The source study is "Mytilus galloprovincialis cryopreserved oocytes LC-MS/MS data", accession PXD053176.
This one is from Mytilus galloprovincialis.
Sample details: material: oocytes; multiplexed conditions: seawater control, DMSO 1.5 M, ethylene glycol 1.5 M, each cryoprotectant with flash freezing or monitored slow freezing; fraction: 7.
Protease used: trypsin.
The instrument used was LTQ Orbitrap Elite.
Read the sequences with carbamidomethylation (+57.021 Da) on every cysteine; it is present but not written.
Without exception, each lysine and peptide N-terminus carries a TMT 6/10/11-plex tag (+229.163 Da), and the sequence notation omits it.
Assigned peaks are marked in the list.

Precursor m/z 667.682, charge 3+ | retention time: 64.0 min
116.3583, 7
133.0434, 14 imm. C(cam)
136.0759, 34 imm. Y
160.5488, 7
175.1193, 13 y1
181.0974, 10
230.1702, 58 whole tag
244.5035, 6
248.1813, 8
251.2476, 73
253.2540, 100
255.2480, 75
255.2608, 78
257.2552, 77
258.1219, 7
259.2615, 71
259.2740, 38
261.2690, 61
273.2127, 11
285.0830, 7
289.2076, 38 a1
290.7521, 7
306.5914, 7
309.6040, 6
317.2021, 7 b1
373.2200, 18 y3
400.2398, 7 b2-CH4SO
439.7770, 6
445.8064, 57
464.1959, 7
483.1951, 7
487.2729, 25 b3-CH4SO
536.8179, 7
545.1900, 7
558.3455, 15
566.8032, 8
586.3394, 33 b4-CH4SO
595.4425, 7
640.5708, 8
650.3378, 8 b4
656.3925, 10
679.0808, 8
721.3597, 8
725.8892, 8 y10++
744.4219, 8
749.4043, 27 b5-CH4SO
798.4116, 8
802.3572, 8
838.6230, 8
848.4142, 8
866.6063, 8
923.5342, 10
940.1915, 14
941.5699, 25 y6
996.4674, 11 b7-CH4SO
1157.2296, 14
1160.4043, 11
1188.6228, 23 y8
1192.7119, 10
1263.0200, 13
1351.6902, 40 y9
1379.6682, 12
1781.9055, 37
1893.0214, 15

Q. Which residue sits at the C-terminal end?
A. Arginine [R].

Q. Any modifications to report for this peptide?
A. Yes. Modification list: oxidation on M2.

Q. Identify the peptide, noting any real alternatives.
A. SM[+15.9949]SVYCSPNKPTR (very high)

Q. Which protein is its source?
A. Calcium-transporting ATPase (MGAL_10B034809, A0A8B6G4E0), residues 493 to 505.

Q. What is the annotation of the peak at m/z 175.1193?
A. The signal at m/z 175.1193 corresponds to y1, namely the last residue (R), charge 1+.

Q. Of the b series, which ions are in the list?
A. b1 and b4.

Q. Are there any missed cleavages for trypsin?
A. Zero missed sites.